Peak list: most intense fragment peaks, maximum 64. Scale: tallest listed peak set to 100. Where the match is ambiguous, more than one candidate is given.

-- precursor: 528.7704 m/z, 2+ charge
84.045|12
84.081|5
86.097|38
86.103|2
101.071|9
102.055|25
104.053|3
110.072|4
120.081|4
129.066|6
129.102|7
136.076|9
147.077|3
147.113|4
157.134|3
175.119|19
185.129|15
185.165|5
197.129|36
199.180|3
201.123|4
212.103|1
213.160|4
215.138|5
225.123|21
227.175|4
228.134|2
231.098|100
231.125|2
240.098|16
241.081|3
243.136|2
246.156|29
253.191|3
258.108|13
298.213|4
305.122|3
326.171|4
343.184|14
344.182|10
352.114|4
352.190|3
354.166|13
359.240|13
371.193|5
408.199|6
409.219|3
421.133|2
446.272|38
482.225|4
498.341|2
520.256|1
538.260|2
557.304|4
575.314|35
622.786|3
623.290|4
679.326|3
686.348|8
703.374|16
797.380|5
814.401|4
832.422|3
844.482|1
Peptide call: [Gln->pyro-Glu]-QLEQESLAR (99%)
Modifications: cyclisation to pyroglutamate on the N-terminus
Elemental formula: C44H73N13O17
Calculated monoisotopic mass: 1055.5247 Da
Backbone bonds with an ion: 7 of 8
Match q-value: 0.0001
Protein match: Lamin (PSYICH_LOCUS3194, A0A9P0CK42)
Position in protein: 182-190
Taxon: Psylliodes chrysocephalus
Neutral mass: 1055.526 Da
Residues the ladder does not order: Q1-L2
Marked peaks: 86.10 imm(L/I), 446.27 y4, 197.13 a2, 575.31 y5, 246.16 y2, 102.06 imm(E), 225.12 b2, 175.12 y1, 703.37 y6, 240.10 int EQ-18, 185.13 int LA, 343.18 y6-18(2+), 354.17 b3, 258.11 int EQ, 359.24 y3, 84.05 a1, 101.07 imm(Q), 686.35 y6-17, 408.20 y7-17(2+), 215.14 int LE-28, 371.19 int LEQ, 557.30 y5-18, 482.23 b4, 201.12 int SL, 814.40 y7-18, 326.17 a3, 157.13 int LA-28, 352.19 y6(2+), 832.42 y7, 243.14 int LE, 520.26 prec-17(2+)

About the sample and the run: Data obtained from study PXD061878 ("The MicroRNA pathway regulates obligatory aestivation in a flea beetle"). Sample: Psylliodes chrysocephalus. Sample conditions: material: whole body, adult females (pool of 4). Digestion protease: trypsin. Setup: Q Exactive, HCD.